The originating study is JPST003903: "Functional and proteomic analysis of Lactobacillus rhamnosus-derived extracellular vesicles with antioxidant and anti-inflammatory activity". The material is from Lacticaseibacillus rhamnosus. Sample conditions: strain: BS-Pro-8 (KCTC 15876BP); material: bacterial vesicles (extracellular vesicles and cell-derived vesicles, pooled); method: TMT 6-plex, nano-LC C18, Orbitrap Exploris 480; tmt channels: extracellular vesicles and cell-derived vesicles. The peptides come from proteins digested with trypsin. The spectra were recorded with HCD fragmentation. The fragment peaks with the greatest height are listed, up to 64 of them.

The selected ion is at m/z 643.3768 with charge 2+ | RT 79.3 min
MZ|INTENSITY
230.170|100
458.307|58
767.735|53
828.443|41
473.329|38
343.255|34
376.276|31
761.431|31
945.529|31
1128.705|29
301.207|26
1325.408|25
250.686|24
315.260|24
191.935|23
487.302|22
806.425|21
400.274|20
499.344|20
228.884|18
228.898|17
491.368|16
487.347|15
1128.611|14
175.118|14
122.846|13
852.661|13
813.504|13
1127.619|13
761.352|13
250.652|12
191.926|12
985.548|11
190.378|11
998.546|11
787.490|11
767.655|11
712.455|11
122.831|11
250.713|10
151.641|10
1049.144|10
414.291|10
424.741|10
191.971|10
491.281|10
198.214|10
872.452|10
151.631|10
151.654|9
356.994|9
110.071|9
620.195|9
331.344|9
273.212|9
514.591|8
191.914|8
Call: (tmt)-ALAGNGDLGIR
Reliability: 0.99
Modifications: a TMT 6/10/11-plex tag on the N-terminus
Theoretical neutral mass: 1284.7353 Da
Backbone bonds with an ion: 5 of 10
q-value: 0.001
Protein match: Phosphopentomutase (deoB, A0AAP8IZX9)
Location: 356-366
Taxon: Lacticaseibacillus rhamnosus
Assignments: {"175.118": "y1", "230.170": "tag ion", "273.212": "a1", "301.207": "b1", "414.291": "b2", "458.307": "y4", "828.443": "b7", "872.452": "y9", "985.548": "y10", "998.546": "b9"}
Likely also present: (tmt)-LGVVNTPK(tmt), charge 2, m/z 643.42; its peaks: y1 376.276, b2 400.274, y2 473.329, b3 499.344, b5 712.455, y5 787.490, b6 813.504